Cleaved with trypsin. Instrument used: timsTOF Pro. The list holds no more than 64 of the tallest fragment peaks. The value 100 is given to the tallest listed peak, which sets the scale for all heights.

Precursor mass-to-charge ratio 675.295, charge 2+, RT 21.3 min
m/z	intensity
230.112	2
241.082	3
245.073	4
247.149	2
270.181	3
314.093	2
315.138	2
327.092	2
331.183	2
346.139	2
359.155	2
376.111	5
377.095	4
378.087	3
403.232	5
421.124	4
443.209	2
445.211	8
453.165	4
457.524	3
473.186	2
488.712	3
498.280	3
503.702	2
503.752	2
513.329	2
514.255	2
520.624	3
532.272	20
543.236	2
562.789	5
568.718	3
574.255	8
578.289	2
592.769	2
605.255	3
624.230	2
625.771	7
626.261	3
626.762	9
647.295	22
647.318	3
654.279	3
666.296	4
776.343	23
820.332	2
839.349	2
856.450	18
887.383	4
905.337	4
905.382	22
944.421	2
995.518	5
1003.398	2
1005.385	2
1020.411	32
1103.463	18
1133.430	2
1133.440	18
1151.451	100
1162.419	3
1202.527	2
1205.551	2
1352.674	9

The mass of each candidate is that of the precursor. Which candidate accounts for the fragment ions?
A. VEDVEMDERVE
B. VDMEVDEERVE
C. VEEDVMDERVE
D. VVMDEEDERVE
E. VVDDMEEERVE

D; VVMDEEDERVE. A count of matched b and y ions gives 7 for A, 8 for B, 7 for C, 12 for D and 6 for E.

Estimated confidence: 99%
Peak labels:
y3 +RVE: 403.23
y4 +E: 532.27
y5 +D: 647.30
y6 +E: 776.34
y7 +E: 905.38
y8 +D: 1020.41
y9 +M: 1151.45
y10²⁺ +V: 625.77
b4: 445.21
b5 +E: 574.26
b9: 1103.46
b10 +V: 1202.53
y4-H2O: 514.26
y7-H2O: 887.38
y8-NH3: 1003.40
y9-H2O: 1133.44
b9-H2O²⁺: 543.24
b10-H2O²⁺: 592.77
precursor-H2O²⁺: 666.30